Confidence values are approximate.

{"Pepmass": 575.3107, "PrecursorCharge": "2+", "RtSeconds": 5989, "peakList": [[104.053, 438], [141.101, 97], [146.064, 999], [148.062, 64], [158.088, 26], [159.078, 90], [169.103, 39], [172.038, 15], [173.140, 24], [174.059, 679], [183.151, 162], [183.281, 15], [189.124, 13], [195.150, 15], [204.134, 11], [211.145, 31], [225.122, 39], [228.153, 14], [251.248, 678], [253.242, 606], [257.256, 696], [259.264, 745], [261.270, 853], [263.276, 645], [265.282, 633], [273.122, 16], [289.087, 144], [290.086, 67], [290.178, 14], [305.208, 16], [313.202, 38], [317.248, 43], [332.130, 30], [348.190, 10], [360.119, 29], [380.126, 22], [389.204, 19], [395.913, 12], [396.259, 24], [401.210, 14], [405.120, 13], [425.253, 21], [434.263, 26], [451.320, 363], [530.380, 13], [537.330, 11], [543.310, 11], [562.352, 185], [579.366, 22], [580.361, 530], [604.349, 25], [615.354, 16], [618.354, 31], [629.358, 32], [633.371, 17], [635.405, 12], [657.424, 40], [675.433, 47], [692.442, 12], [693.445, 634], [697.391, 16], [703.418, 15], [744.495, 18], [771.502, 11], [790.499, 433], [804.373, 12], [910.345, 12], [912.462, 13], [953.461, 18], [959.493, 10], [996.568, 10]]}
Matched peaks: y1 +K[+304.2071] at 451.320 | y2 +E at 580.361 | y3 +L at 693.445 | y4 +P at 790.499 | b1 +[+42.0106]-M at 174.059 | b2 +D at 289.087 | b3 +A at 360.119 | y2-H2O at 562.352 | y3-H2O at 675.433 | a1 at 146.064 | a3 at 332.130 | internal PL-CO at 183.151 | internal PL at 211.145 | Imm-M at 104.053
Sequence: [+42.0106]-MDAPLEK[+304.2071]
Confidence: 0.99
Other contenders: none close
Modified residues: acetylation on the N-terminus and a TMTpro tag on K7
Calculated mass: 1148.6072 Da
Mass error: -0.3 ppm
Backbone bonds with an ion: 6 of 6
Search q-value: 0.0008
Precursor neutral mass: 1148.607 Da

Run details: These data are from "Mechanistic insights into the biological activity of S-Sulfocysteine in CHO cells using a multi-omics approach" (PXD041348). Sampled organism(s): Cricetulus griseus. The sample: run type: fraction series; strain: CHO-K1 GS; material: cells; extract: tryptic peptides, high pH reversed-phase fraction; fraction: fraction 1. The digesting enzyme was trypsin. The mass spectrometer used for acquisition was timsTOF Pro.